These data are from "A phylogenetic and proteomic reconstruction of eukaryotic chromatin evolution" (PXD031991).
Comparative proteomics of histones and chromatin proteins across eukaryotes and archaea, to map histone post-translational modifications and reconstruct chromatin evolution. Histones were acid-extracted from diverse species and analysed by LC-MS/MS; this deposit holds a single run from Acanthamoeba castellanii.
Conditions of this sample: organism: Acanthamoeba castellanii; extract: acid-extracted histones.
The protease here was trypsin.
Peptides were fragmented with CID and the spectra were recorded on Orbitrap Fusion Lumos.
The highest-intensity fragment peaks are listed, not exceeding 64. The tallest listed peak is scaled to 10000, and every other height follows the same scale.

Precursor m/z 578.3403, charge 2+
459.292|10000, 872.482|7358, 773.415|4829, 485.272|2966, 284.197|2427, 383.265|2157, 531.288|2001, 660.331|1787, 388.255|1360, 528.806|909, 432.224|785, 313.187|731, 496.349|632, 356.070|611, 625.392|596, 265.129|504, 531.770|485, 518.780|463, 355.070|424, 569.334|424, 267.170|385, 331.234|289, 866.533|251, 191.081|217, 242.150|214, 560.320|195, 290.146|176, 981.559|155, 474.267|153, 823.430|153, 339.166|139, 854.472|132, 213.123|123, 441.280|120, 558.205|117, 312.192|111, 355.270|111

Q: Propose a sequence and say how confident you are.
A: VK(prop)VLEGK(prop)DR (90%)

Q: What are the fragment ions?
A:
* 242.150 = internal GK(prop)
* 267.170 = b2-NH3
* 284.197 = b2
* 290.146 = y2
* 355.270 = a3
* 383.265 = b3
* 474.267 = y3
* 496.349 = b4
* 528.806 = y8^2+
* 531.288 = y4
* 569.334 = p-H2O^2+
* 625.392 = b5
* 660.331 = y5
* 773.415 = y6
* 854.472 = y7-H2O
* 866.533 = b7
* 872.482 = y7
* 981.559 = b8

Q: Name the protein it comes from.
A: Small ribosomal subunit protein eS28 (rps28e, A0A060HNZ5, Nitrososphaera viennensis), residues 33 to 41.